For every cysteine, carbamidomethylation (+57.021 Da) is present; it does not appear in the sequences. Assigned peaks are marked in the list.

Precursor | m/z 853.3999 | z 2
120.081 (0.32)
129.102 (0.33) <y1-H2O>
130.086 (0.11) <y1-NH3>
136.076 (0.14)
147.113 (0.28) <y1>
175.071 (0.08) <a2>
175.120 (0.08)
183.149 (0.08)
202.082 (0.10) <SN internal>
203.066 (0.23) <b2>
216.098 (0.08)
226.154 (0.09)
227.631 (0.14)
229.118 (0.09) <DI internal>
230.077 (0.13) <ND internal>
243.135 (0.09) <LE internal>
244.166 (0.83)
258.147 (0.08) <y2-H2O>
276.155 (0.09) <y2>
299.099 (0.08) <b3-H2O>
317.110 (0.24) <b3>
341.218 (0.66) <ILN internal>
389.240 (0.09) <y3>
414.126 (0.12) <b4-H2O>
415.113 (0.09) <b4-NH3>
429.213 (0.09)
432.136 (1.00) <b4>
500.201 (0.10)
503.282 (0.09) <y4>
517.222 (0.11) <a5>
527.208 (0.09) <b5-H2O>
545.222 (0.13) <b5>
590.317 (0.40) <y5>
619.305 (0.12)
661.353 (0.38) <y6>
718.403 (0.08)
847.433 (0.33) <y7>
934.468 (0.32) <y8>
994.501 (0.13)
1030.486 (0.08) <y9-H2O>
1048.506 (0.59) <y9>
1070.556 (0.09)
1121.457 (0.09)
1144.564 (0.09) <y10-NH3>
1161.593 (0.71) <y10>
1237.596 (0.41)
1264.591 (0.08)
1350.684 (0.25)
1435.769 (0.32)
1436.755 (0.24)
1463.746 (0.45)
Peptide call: DSNDILNSWASNLEK 90%
Formula: C72H112N20O28
Error: -6.0 ppm
Share of listed intensity explained: 63%
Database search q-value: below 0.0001
Order taken from the database: D1-S2

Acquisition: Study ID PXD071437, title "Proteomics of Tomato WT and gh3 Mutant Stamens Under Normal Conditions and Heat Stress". Sample from Solanum lycopersicum. Cleavage enzyme: trypsin. Spectra were acquired on Q Exactive.